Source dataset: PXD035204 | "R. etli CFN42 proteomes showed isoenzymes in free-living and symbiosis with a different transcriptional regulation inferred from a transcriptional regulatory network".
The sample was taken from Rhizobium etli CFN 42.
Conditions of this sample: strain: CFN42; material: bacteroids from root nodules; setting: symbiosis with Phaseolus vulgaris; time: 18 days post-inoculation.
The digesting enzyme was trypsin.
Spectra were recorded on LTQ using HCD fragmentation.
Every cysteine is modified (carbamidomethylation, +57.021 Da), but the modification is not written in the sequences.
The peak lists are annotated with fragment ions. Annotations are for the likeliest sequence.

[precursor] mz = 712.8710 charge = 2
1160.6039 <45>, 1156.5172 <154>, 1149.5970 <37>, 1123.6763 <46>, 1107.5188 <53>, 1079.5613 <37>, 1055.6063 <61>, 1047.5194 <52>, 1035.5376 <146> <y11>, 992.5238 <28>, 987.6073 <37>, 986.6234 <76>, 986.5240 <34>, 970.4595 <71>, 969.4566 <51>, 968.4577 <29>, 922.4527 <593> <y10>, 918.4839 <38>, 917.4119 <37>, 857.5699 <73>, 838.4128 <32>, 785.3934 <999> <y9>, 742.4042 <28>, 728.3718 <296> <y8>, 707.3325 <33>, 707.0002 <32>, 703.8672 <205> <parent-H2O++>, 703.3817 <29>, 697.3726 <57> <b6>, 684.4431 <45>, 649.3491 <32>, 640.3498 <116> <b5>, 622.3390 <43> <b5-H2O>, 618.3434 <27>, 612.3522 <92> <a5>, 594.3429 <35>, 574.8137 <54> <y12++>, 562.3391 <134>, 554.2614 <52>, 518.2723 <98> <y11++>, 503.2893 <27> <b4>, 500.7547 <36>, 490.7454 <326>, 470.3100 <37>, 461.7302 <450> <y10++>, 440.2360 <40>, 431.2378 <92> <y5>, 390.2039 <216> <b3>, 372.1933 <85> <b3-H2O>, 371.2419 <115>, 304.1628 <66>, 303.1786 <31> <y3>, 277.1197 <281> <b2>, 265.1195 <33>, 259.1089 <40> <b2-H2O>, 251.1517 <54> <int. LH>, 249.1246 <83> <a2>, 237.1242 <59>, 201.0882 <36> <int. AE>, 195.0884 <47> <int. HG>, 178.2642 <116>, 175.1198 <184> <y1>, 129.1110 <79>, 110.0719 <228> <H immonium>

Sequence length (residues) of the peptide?
A total of 14 residues.

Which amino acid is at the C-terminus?
R, that is, arginine.

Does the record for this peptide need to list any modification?
Negative.

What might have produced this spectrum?
EFLLHGPAEGAGAR (prob. 0.99)

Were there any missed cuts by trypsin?
None.

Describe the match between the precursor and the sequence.
The calculated m/z equals 712.8677; accordingly, the error equals +4.7 ppm.

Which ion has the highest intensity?
The signal at m/z 785.3934 corresponds to y9, namely the last 9 residues (GPAEGAGAR), charge 1+.